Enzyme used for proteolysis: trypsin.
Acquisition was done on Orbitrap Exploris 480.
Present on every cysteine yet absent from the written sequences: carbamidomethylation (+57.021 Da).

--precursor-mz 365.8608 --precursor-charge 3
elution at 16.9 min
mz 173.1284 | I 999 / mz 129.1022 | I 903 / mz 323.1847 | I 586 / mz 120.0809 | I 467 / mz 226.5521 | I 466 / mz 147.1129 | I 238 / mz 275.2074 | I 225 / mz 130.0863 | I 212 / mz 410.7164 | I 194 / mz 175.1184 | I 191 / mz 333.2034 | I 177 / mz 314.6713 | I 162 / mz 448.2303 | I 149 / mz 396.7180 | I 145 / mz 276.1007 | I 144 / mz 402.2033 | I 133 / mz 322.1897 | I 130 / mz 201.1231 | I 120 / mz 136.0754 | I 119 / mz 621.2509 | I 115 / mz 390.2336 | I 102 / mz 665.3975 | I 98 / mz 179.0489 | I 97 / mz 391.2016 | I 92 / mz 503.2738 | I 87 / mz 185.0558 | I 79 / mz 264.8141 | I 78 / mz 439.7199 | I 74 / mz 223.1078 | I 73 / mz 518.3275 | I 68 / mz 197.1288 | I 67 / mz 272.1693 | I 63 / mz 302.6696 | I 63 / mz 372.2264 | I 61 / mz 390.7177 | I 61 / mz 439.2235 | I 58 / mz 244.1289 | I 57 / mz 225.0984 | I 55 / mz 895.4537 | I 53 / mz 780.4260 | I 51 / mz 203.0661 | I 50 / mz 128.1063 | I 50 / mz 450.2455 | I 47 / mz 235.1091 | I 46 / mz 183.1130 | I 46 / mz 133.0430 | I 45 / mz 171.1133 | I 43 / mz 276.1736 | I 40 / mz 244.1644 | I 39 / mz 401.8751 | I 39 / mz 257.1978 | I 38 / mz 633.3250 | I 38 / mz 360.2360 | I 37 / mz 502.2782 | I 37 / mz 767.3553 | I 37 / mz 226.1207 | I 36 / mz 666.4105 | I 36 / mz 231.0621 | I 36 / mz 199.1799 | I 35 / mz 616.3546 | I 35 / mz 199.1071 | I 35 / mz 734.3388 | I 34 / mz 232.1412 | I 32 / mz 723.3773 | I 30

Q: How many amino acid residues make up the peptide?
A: Number of residues: 9.

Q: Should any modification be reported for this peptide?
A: No, nothing to report.

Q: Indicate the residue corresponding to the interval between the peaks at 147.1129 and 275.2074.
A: The gap equals 128.0945 and corresponds to lysine (K), which has a residue mass of 128.0950.

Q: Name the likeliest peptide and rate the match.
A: SLDDFKDKK
Estimated confidence: confident, 99%

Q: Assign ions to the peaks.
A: 120.08 (imm. F), 129.10 (y1-H2O), 130.09 (y1-NH3), 147.11 (y1), 173.13 (a2), 183.11 (b2-H2O), 201.12 (b2), 257.20 (y2-H2O), 275.21 (y2), 333.20 (y5++), 372.23 (y3-H2O), 390.23 (y3), 390.72 (y6++), 439.22 (y7-H2O++), 439.72 (y7-NH3++), 448.23 (y7++), 518.33 (y4), 665.40 (y5), 780.43 (y6), 895.45 (y7)

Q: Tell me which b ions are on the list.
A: b2.

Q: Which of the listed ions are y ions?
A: y1, y2, y3, y4, y5, y6 and y7.

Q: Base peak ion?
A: m/z 173.1284 represents a2, namely the first 2 residues (SL), charge 1+, minus CO.